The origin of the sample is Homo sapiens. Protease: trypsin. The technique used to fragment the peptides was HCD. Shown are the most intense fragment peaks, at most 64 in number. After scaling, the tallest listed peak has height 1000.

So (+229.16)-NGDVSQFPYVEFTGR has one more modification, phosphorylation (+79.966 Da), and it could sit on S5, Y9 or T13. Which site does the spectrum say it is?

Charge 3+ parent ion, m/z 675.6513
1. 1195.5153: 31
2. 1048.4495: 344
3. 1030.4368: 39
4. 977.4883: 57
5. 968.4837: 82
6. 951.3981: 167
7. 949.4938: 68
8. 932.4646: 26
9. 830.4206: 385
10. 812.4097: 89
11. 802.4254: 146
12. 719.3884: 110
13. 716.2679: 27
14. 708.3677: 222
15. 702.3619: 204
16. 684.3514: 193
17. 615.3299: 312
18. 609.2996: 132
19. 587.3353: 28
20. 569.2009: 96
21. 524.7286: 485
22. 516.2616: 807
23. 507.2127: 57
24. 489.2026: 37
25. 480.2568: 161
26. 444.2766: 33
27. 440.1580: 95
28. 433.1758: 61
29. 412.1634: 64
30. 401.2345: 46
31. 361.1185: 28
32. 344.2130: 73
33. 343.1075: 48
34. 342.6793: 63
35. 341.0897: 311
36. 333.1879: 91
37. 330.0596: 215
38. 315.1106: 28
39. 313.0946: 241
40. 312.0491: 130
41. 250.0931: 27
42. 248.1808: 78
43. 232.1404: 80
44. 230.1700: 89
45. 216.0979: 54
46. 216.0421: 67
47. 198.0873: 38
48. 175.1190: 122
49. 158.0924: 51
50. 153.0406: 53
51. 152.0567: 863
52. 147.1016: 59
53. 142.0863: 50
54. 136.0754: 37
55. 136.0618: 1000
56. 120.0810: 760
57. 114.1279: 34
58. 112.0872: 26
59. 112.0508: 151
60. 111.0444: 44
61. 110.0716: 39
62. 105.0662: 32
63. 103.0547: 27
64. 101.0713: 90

So it is Y9: (+229.16)-NGDVSQFPY(+79.97)VEFTGR. The observation of y8^2 at 524.7286, b6 at 830.4206 and y8 at 1048.4495 is consistent with Y9 and inconsistent with S5. Localization to Y9 is in line with y4 at 480.2568, y5 at 609.2996 and y6 at 708.3677; localization to T13 is not.

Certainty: 0.99
Annotated peaks: 101.0713: imm Q, 112.0872: imm R-17, 120.0810: imm F, 136.0754: imm Y, 158.0924: y1-17, 175.1190: y1, 198.0873: int. SQ-18, 216.0421: imm Y(ph), 216.0979: int. SQ, 230.1700: whole tag, 232.1404: y2, 313.0946: int. PY(+79.97)-28, 315.1106: int. Y(+79.97)V-28, 333.1879: y3, 341.0897: int. PY(+79.97), 343.1075: int. Y(+79.97)V, 344.2130: b1, 401.2345: b2, 440.1580: int. PY(+79.97)V, 480.2568: y4, 516.2616: b3, 524.7286: y8^2, 569.2009: int. PY(+79.97)VE, 587.3353: a4, 609.2996: y5, 615.3299: b4, 684.3514: b5-18, 702.3619: b5, 708.3677: y6, 716.2679: int. PY(+79.97)VEF, 802.4254: a6, 812.4097: b6-18, 830.4206: b6, 949.4938: a7, 951.3981: y7, 977.4883: b7, 1030.4368: y8-18, 1048.4495: y8, 1195.5153: y9